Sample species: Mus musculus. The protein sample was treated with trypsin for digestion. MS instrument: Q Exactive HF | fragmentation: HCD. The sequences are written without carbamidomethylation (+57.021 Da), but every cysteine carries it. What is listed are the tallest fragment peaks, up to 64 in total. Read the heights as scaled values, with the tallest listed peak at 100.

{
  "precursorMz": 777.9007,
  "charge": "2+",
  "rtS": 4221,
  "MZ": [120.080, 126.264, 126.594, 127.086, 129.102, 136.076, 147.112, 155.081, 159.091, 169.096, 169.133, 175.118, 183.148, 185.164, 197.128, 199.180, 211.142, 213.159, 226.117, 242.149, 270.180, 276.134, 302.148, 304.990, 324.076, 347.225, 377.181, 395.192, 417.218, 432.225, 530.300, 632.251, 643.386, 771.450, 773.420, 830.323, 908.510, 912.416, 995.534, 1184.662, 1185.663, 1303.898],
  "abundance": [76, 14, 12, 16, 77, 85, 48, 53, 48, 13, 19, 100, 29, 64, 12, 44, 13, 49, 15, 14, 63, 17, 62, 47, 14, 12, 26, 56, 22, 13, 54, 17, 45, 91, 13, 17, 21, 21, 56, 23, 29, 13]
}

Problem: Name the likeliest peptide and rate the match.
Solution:
  (-17.03)-QLSTFSHQLLQNR: 0.99

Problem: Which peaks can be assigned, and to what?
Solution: 175.118 y1; 771.450 y6; 120.080 immonium F; 995.534 y8; 395.192 b4-H2O; 530.300 y4; 643.386 y5; 417.218 y3; 908.510 y7; 912.416 b8; 197.128 a2

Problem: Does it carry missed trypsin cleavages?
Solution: The peptide contains none.

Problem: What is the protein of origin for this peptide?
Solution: Dual serine/threonine and tyrosine protein kinase (Dstyk, Q6XUX1), residues 340 to 352.